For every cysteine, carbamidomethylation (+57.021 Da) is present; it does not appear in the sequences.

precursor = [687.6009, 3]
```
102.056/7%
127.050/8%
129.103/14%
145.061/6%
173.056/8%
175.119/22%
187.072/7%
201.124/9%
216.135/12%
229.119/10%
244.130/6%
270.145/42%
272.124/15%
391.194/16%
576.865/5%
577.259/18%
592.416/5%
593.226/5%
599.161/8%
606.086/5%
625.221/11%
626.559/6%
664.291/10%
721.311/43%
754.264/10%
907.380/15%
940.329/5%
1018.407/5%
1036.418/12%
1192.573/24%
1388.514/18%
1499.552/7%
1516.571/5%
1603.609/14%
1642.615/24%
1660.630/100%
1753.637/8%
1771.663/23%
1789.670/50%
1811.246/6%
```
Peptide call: GDVEGSQSQDEGEGSGESER + a sodium ion in place of a proton (+21.982 Da) (site open)
Confidence in the match: probable
Other candidates: -
Species: Homo sapiens; Precursor neutral mass: 2059.781 Da
Identified fragments: 102.056 -> Imm-E, 145.061 -> a2+, 173.056 -> b2+, 175.119 -> y1+, 187.072 -> int(EG), 201.124 -> int(VE-CO), 229.119 -> int(VE), 244.130 -> a3+, 272.124 -> b3+, 391.194 -> y3+, 577.259 -> y5+, 664.291 -> y6+, 721.311 -> y7+, 907.380 -> y9+, 1018.407 -> y10-H2O+, 1036.418 -> y10+, 1388.514 -> y13+, 1499.552 -> y14-NH3+, 1516.571 -> y14+, 1603.609 -> y15+, 1642.615 -> y16-H2O+, 1660.630 -> y16+, 1771.663 -> y17-H2O+, 1789.670 -> y17+

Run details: The sample analysed here came from Homo sapiens. Experimental condition: strain: HCT116 RAD21-mAID-mClover OsTIR1; material: chromatin-bound protein immunoprecipitate. Enzymatic digestion was performed using trypsin. Mass spectrometer: Q Exactive. Fragment peaks have been charge-reduced to 1+ wherever their charge could be determined.